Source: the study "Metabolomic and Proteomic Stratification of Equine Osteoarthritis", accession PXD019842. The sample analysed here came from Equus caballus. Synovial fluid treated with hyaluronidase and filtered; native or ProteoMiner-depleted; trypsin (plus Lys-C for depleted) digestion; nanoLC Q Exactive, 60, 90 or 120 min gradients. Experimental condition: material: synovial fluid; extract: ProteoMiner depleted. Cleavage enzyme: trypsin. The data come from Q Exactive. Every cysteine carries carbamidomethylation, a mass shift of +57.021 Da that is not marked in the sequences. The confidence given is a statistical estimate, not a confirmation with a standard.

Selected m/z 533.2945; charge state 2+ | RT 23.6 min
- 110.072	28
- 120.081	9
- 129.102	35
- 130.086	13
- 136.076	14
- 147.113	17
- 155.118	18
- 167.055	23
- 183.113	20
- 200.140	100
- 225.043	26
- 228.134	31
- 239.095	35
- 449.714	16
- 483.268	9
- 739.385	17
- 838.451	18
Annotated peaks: 147.113 [y1 +K] | 483.268 [y5] | 739.385 [y8 +ANA] | 838.451 [y9 +V] | 228.134 [b2 +NL] | 129.102 [y1-H2O] | 130.086 [y1-NH3] | 200.140 [a2] | 110.072 [Imm-H]
Peptide candidates:
  NLVANAHGAAK, probability 90%
Modifications: none
Elemental formula: C45H76N16O14
Calculated monoisotopic mass: 1064.5727 Da
Protein match: Perilipin-4 (PLIN4, A0A3Q2LFC7)
Residues: 33-43
Neutral mass: 1064.574 Da